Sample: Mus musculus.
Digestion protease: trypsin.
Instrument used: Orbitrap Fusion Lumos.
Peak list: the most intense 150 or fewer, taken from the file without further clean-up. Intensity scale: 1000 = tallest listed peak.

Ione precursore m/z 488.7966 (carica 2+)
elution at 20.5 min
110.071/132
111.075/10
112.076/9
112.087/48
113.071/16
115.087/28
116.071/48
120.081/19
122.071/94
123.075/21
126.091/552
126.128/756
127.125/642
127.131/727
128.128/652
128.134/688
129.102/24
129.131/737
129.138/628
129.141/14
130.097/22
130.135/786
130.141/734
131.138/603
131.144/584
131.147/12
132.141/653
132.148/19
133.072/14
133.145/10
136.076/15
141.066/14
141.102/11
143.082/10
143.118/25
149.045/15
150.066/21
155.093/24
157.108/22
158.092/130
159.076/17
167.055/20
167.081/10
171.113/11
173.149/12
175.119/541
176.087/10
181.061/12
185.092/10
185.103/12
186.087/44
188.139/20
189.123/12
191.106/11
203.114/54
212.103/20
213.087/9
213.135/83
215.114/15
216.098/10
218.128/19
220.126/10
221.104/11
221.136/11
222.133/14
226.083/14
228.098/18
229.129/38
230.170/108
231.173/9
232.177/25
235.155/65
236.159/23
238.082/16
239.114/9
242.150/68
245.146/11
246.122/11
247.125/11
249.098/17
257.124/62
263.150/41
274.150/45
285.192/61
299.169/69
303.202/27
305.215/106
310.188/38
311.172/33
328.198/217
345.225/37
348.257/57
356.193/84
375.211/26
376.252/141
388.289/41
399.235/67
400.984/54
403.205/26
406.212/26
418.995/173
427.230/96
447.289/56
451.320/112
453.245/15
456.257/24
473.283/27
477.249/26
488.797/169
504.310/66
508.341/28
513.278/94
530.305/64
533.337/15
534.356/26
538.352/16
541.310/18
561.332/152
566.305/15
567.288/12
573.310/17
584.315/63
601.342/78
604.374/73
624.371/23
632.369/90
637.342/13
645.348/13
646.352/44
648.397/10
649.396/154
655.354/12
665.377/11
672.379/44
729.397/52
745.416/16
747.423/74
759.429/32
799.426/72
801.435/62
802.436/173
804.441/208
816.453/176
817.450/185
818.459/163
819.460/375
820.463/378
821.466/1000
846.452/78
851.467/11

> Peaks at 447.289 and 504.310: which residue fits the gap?
Gap: 57.021 | Match: glycine (G) | Residue mass: 57.021

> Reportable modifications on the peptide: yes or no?
Yes, this peptide has a TMTpro tag on the N-terminus.

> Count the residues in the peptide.
A total of 7 residues.

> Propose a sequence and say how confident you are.
[+304.2071]-AAGQAVR
Match confidence: 0.95

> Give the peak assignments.
imm(R-NH3) (112.087); reporter ion (126.128); reporter ion (127.125); reporter ion (127.131); reporter ion (128.128); reporter ion (128.134); reporter ion (129.131); reporter ion (129.138); reporter ion (129.141); reporter ion (130.135); reporter ion (130.141); reporter ion (131.138); reporter ion (131.144); reporter ion (131.147); reporter ion (132.141); reporter ion (132.148); reporter ion (133.145); y1-H2O (157.108); y1-NH3 (158.092); y1 (175.119); internal-AGQ (257.124); internal-QAV (299.169); tag ion (305.215); y3-NH3 (328.198); y3 (345.225); a1 (348.257); internal-GQAV (356.193); b1 (376.252); b2 (447.289); y4-NH3 (456.257); y4 (473.283); prec^2 (488.797); b3 (504.310); y5-NH3 (513.278); y5 (530.305); y6-NH3 (584.315); y6 (601.342); a4 (604.374); b4 (632.369)